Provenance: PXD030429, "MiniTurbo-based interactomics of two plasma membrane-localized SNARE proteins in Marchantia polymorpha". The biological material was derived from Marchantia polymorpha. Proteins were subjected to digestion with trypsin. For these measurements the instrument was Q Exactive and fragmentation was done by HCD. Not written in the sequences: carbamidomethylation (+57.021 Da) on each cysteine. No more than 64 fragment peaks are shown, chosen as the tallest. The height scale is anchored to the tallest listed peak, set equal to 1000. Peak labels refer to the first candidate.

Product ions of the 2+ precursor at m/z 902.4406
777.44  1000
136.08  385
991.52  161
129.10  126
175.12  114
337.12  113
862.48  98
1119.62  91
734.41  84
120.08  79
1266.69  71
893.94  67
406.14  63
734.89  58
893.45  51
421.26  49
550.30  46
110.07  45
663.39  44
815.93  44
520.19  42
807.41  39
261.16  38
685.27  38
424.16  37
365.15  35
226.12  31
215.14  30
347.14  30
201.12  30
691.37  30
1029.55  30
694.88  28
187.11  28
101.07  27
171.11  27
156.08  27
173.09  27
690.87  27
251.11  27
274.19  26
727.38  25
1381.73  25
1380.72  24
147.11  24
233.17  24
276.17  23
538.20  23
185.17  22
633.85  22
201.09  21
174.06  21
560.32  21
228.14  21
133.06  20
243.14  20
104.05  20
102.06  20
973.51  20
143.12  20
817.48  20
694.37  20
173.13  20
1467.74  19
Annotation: y1+ at 175.12 | y2+ at 274.19 | y3+ at 421.26 | y4+ at 550.30 | y5+ at 663.39 | y6+ at 734.41 | y7+ at 862.48 | y8+ at 991.52 | y9+ at 1119.62 | y9++ at 560.32 | y10+ at 1266.69 | y10++ at 633.85 | y11+ at 1380.72 | y11++ at 690.87 | y12+ at 1467.74 | y13++ at 815.93 | b1+ at 174.06 | b2+ at 337.12 | b3+ at 424.16 | b4+ at 538.20 | b5+ at 685.27 | y8-H2O+ at 973.51 | y13-NH3++ at 807.41 | b3-H2O+ at 406.14 | b4-H2O+ at 520.19 | parent-H2O++ at 893.45 | parent-NH3++ at 893.94 | int. IE-CO at 215.14 | int. IE at 243.14 | int. YS at 251.11 | int. FK at 276.17 | int. YSN-H2O at 347.14 | int. YSN at 365.15 | Imm-Q at 101.07 | Imm-E at 102.06 | Imm-M at 104.05 | Imm-F at 120.08 | Imm-Y at 136.08 | y11+ M+1 at 1381.73
Putative peptide: [Acetyl]-MYSNFKEQAIEFVR (99%)
Chemical formula: C82H122N20O24S
Calculated monoisotopic mass: 1802.8662 Da
Matched intensity: 55%
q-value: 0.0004
Species: Marchantia polymorpha
Residues the ladder does not order: none